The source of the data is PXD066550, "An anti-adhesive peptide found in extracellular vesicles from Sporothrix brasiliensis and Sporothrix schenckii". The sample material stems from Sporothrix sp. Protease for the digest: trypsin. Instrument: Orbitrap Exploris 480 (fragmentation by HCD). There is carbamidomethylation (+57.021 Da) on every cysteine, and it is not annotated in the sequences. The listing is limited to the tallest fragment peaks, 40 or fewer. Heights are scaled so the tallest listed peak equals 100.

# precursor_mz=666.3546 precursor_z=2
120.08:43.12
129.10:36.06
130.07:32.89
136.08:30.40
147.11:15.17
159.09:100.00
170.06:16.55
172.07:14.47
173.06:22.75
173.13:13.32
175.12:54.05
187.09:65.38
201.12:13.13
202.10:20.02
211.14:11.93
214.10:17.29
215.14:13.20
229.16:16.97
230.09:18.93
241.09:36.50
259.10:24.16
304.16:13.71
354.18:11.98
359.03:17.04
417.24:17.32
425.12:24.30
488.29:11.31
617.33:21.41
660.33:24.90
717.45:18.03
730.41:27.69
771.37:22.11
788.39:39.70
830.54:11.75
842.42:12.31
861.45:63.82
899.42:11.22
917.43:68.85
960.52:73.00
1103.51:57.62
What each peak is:
- 175.12: y1
- 304.16: y2
- 417.24: y3
- 488.29: y4
- 617.33: y5
- 730.41: y6
- 861.45: y7
- 960.52: y8
- 172.07: b2
- 259.10: b3
- 241.09: b3-H2O
- 354.18: b4-H2O
Assignment: GNSIVMLEALER (0.99)
Calculated mass: 1330.6915 Da; Precursor error: +2.4 ppm; Share of listed intensity explained: 32%; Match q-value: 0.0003; Residues the ladder does not order: G1-N2